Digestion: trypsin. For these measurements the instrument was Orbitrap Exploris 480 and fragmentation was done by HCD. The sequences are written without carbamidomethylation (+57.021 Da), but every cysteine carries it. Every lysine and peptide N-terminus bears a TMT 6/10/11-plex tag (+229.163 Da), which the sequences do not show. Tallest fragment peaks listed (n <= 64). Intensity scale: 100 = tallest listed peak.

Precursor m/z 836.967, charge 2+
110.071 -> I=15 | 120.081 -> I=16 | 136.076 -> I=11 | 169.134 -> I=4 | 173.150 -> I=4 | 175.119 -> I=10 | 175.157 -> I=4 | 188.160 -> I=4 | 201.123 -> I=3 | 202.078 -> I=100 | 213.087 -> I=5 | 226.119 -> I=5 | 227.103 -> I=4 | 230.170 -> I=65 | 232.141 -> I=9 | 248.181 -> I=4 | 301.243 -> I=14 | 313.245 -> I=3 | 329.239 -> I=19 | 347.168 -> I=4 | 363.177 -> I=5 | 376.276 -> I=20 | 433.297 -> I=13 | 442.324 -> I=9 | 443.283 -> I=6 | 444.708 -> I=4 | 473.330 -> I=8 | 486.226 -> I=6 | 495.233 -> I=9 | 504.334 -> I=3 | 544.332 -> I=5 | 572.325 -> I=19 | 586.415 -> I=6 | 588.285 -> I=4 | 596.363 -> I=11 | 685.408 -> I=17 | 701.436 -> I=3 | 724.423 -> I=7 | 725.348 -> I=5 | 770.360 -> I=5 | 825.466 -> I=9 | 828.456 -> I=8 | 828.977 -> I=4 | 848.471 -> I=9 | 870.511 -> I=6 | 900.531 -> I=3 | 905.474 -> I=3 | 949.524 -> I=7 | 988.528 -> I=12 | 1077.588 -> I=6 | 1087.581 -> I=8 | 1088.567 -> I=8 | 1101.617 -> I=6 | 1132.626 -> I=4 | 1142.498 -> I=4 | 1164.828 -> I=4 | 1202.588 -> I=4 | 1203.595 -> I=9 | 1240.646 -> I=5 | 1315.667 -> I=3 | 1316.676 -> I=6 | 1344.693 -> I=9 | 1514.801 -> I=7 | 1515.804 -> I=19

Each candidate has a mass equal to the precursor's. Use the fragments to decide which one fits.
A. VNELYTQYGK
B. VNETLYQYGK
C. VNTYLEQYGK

Best fit: A
b and y ions that find a matching peak: 16 for A, 12 for B and 11 for C.

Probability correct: 0.99
Matched peaks: imm Y (136.076), cleaved tag (230.170), a1 (301.243), b1 (329.239), y1 (376.276), y2 (433.297), b2 (443.283), a3 (544.332), b3 (572.325), y3 (596.363), b4 (685.408), y4 (724.423), y5 (825.466), p-NH3++ (828.456), b5 (848.471), b6 (949.524), y6 (988.528), b7 (1077.588), y7 (1101.617), b8 (1240.646), y9 (1344.693)